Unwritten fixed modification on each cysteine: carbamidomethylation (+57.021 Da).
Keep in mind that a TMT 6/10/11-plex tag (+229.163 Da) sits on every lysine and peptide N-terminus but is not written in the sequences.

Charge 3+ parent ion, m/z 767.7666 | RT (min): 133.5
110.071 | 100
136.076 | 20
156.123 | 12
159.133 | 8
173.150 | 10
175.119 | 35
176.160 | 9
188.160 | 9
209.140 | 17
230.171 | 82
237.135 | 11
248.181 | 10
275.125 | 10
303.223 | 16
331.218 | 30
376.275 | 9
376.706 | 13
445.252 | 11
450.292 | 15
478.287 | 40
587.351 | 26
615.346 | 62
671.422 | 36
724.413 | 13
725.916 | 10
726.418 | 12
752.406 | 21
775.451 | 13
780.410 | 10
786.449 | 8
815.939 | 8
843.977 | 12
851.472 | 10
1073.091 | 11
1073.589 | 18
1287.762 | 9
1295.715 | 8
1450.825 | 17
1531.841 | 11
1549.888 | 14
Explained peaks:
imm. H	110.07
imm. Y	136.08
y1	175.12
int(HV-CO)	209.14
intact tag	230.17
int(HV)	237.14
int(HH)	275.13
a1	303.22
b1	331.22
b4^2	376.71
y4	445.25
a2	450.29
b2	478.29
a3	587.35
b3	615.35
y6	671.42
a4	724.41
y11^2	725.92
y11^2 isotope	726.42
b4	752.41
y12^2	775.45
y7	786.45
b10^2	815.94
y13^2	843.98
b5	851.47
y10	1287.76
y11	1450.83
y12	1549.89
Top hit: TFHHVYSGKDLIAQAR - 99%
Modified residues: only the fixed ones
Theoretical neutral mass: 2300.2795 Da
Precursor error: -0.7 ppm
Share of listed intensity explained: 84%
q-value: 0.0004
Protein: Nucleolar RNA helicase 2 (Ddx21, Q9JIK5)
Taxon: Mus musculus
Order not shown by the fragments: S7-K9, A13-A15

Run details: The sample was obtained from Mus musculus. The study asks how a stem-loop in the 5' UTR of mouse Hoxa9 mRNA recruits ribosomes through rRNA expansion segment ES9S. RNA-protein complexes were pulled down with 4xS1m-aptamer fusion RNAs (Hoxa9 elements P3 and P4 in C3H/10T1/2 cell lysate; Hoxa9 IRES180 and an unrelated viral IRES in E11.5 embryo lysate) against an aptamer-only control, and quantified by TMT 6plex. Protease used: trypsin. MS2 spectra: HCD, acquired on LTQ Orbitrap Elite.